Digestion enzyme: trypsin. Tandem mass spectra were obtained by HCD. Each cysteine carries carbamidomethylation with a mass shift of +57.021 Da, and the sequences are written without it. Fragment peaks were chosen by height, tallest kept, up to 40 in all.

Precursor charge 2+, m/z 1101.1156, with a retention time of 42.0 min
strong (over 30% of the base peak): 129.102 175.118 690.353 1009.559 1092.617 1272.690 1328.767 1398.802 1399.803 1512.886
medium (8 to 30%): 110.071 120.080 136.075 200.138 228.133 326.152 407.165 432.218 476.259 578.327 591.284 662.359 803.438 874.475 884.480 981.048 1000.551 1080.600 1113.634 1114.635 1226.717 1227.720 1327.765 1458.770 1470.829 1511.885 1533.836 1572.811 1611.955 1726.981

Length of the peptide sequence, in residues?
20 residues.

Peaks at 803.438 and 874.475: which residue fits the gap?
Gap of 71.037 observed, consistent with residue mass 71.037 for alanine (A).

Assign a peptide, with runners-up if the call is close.
AIGPHDVLATLLNNLKVQER (prob. 0.99)

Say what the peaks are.
175.12 [y1], 432.22 [y3], 1000.55 [y8], 1113.63 [y9], 1226.72 [y10], 1327.77 [y11], 1398.80 [y12], 1511.89 [y13], 476.26 [b5], 591.28 [b6], 690.35 [b7], 803.44 [b8], 874.48 [b9], 662.36 [a7], 407.17 [int(GPHD)], 110.07 [imm(H)], 1114.64 [y9 M+1], 1227.72 [y10 M+1], 1328.77 [y11 M+1], 1399.80 [y12 M+1]